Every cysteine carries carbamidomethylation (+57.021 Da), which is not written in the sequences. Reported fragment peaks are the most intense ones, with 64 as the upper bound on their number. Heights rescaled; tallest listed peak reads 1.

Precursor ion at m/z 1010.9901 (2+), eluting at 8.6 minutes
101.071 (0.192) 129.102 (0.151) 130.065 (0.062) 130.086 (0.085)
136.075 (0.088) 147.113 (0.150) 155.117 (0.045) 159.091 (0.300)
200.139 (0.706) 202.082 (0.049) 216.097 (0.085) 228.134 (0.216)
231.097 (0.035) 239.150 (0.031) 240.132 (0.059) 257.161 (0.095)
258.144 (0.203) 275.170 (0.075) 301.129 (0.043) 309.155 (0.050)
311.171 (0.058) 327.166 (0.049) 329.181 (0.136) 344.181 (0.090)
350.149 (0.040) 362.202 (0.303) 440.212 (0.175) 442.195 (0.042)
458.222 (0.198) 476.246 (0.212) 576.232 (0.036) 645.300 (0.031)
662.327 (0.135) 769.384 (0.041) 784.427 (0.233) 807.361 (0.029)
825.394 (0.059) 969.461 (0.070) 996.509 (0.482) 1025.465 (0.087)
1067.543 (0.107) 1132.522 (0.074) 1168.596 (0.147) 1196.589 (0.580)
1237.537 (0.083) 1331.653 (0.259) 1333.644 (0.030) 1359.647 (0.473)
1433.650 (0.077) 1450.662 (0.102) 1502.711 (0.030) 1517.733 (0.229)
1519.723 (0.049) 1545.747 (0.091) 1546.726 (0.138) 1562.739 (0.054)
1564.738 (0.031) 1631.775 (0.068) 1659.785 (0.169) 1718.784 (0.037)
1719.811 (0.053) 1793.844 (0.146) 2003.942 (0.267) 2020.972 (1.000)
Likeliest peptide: AVTELGPQDREYWNSQK [moderate, 70%]; alternatively AVTEGLPQDREYWNSQK [very low, 25%]
Measured neutral mass: 2019.966 Da
Fragment ions (best match): immonium Q (101.071); y1-H2O (129.102); y1-NH3 (130.086); immonium Y (136.075); y1 (147.113); immonium W (159.091); y2-H2O (257.161); y2-NH3 (258.144); y2 (275.170); int(TEL) (344.181); y3 (362.202); y4 (476.246); y5-NH3 (645.300); y5 (662.327); y6 (825.394); b10 (1067.543); a11 (1168.596); b11 (1196.589); a12 (1331.653); b12 (1359.647); y11-NH3 (1433.650); y11 (1450.662); a13 (1517.733); b13 (1545.747); a14 (1631.775); b14 (1659.785); precursor (2020.972)

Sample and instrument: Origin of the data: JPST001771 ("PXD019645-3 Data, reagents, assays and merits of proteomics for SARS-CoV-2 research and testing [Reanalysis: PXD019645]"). Sample details: material: cells. Digestion protease: trypsin. Instrument | Orbitrap Fusion Lumos.